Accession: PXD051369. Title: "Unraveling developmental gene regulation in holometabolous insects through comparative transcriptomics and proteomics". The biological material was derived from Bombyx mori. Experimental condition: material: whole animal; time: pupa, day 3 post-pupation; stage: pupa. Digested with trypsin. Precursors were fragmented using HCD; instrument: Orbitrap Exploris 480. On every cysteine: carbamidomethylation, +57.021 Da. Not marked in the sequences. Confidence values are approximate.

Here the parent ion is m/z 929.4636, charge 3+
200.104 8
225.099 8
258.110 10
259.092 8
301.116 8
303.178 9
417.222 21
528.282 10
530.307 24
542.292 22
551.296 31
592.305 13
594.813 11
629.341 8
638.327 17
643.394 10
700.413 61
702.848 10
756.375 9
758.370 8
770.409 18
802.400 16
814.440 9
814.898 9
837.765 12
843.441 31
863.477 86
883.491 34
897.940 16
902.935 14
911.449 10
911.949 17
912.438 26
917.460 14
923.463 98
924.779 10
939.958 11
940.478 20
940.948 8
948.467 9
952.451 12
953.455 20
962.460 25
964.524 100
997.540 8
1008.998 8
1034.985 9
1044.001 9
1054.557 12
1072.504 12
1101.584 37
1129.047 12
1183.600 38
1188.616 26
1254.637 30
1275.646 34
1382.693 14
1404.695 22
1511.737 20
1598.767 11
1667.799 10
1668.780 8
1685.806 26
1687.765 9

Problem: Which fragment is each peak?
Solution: 200.10 (int. AQ), 225.10 (int. SH), 258.11 (int. QE), 259.09 (b2+), 301.12 (int. GGGE), 303.18 (y2+), 417.22 (y3+), 528.28 (b4+), 530.31 (y4+), 542.29 (y9-H2O++), 551.30 (y9++), 592.31 (b11++), 594.81 (y10++), 638.33 (y11++), 643.39 (y5+), 700.41 (y6+), 702.85 (y12++), 756.38 (b14++), 758.37 (y13-NH3++), 770.41 (b6+), 802.40 (y14++), 843.44 (y23+++), 863.48 (y7+), 883.49 (b7+), 902.94 (b17-H2O++), 923.46 (p-H2O+++), 952.45 (y18++), 953.46 (b18-H2O++), 962.46 (b18++), 964.52 (y8+), 997.54 (b9+), 1009.00 (y19++), 1034.99 (b19-H2O++), 1044.00 (b19++), 1054.56 (b10+), 1072.50 (b20++), 1101.58 (y9+), 1129.05 (b21++), 1183.60 (b11+), 1188.62 (y10+), 1254.64 (b12+), 1275.65 (y11+), 1382.69 (b13+), 1404.70 (y12+), 1511.74 (b14+), 1598.77 (b15+), 1667.80 (b16-H2O+), 1668.78 (b16-NH3+), 1685.81 (b16+)

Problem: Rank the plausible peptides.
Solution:
- EEIREILGGGEAQESSHTYGLLNQR (confidence 0.99)